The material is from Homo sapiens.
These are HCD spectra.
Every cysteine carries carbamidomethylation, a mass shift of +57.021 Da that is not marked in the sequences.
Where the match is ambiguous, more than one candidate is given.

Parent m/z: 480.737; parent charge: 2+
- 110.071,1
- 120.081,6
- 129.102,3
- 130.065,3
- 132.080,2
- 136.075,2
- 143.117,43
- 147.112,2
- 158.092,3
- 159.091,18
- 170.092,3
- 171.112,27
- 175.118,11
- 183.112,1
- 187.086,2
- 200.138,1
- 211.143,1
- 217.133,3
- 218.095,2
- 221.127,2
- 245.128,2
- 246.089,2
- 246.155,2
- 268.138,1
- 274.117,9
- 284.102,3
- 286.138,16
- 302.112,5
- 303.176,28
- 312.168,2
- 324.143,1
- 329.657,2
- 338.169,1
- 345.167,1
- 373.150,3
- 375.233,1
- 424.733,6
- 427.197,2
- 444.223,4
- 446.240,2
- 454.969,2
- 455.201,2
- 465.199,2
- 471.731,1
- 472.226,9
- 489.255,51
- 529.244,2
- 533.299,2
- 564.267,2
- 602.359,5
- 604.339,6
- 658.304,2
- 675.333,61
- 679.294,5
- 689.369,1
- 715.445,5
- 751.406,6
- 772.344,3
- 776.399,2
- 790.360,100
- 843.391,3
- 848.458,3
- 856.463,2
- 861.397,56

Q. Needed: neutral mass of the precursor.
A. 959.459 Da, calculated as (m/z − 1.00728) × 2.

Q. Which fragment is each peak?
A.
y1 +R: 175.118
y2 +A: 246.155
y3 +G: 303.176
y4 +W: 489.255
y4(2+): 245.128
y5 +W: 675.333
y5(2+): 338.169
y6 +D: 790.360
y7 +A: 861.397
b2 +VA: 171.112
b3 +D: 286.138
y1-17: 158.092
y5-17(2+): 329.657
y6-18: 772.344
y7-18: 843.391
a2: 143.117
parent-18(2+): 471.731
int(DW-28): 274.117
int(DW): 302.112
int(ADW): 373.150
W immonium: 159.091

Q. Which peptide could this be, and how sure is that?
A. VADWWGAR
Conf.: confident, 99%

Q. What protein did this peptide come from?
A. F-box only protein 17 (FBXO17, Q96EF6), residues 183 to 190.

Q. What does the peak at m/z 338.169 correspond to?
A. m/z 338.169 represents y5(2+), namely the last 5 residues (WWGAR), charge 2+.

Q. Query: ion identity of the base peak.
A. m/z 790.360 = y6; the last 6 residues (DWWGAR), charge 1+.